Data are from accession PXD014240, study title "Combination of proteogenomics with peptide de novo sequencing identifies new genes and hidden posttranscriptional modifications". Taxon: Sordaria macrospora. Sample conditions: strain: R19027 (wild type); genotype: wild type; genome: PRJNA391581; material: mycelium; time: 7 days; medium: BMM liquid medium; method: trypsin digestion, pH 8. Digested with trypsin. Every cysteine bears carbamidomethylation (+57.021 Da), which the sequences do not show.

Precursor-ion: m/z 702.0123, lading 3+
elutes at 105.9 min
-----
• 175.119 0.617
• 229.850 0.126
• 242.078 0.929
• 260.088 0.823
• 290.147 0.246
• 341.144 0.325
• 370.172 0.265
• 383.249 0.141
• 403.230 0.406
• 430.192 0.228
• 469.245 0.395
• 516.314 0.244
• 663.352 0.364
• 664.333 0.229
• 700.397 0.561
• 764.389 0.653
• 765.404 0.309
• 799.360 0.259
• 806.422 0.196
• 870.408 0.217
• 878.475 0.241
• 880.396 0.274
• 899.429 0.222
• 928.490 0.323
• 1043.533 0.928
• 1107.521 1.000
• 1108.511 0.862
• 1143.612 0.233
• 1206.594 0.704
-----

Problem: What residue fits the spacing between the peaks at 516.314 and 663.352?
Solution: The separation is 147.038, consistent with methionine (M) with oxidation at residue mass 147.035.

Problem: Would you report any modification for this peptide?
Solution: Yes, the following: oxidation on M16.

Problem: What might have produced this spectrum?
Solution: DGSVAPTGNVVDDLTM(ox)LLDR (confidence 99%)

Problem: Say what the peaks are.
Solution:
1107.521: y9
242.078: b3-18
1043.533: y9-64
260.088: b3
1206.594: y10
764.389: y6
175.119: y1
700.397: y6-64
403.230: y3
663.352: y5
341.144: b4-18
370.172: internal-PTGN
799.360: b9
290.147: y2
516.314: y4
430.192: b5

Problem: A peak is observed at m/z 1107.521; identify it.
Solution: The ion y9 accounts for m/z 1107.521: the last 9 residues (DDLTMLLDR), charge 1+.

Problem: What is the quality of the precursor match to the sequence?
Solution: Computed m/z 702.0124, giving -0.2 ppm error.

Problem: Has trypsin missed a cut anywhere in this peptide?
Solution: No.

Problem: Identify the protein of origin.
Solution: Small ribosomal subunit protein uS4m (SMACR_00920, A0A8S8ZWW5), residues 326 to 345.